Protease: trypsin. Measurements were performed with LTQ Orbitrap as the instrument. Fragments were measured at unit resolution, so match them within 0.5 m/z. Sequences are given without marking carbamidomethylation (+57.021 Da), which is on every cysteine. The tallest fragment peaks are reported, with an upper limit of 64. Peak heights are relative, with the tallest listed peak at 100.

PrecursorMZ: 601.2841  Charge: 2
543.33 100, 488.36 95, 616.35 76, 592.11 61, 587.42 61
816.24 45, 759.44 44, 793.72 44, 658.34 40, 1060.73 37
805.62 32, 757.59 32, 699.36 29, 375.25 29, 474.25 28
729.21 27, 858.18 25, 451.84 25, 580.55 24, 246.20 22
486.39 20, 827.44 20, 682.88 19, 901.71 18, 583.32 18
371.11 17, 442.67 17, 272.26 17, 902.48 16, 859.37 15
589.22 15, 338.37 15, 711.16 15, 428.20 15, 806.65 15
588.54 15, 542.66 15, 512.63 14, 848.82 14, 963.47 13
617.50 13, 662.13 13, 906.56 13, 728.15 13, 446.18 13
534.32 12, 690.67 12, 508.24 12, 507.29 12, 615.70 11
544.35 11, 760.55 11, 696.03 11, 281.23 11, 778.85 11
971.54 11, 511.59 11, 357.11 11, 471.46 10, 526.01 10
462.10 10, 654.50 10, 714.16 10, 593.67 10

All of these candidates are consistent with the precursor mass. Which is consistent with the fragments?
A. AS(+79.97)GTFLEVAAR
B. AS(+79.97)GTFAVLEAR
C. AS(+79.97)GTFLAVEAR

B = AS(+79.97)GTFAVLEAR.

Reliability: secure
Ions assigned: y2 = 246.20, y3 = 375.25, y4 = 488.36, y5 = 587.42, y6 = 658.34, y7 = 805.62, y8 = 906.56, y9 = 963.47, b8 = 827.44, b5-98 = 446.18, b7-98 = 616.35, precursor-18^2+ = 592.11, y5 M+1 = 588.54, b7-98 M+1 = 617.50, y7 M+1 = 806.65